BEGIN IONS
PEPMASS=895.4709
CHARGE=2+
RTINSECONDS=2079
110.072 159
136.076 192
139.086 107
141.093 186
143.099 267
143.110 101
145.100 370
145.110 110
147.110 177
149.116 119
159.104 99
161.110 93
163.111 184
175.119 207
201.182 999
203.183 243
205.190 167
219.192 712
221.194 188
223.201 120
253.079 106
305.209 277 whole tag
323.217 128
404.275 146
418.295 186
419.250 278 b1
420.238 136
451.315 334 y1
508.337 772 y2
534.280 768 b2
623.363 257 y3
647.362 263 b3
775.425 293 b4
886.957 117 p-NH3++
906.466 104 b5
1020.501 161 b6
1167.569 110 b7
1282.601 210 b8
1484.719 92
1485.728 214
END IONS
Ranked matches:
#1 (itraq8)-NDIQMNFN(deam)GK(itraq8) (99%)
Mods: an iTRAQ 8-plex tag on the N-terminus, deamidation on N8 and an iTRAQ 8-plex tag on K10; Formula: C63[13C]14H124N20[15N]2O24S; Monoisotopic mass: 1788.9290 Da; Cleavages seen: 9 of 9; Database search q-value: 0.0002; Residues the ladder does not order: none

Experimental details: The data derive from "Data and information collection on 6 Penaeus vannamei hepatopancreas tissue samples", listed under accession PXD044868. Species of origin: Penaeus vannamei. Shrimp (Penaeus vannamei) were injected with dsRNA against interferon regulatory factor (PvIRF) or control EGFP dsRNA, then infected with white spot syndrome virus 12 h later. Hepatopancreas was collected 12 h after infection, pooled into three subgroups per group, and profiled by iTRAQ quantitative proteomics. Enzymatic digestion was performed using trypsin. Instrument: Q Exactive HF.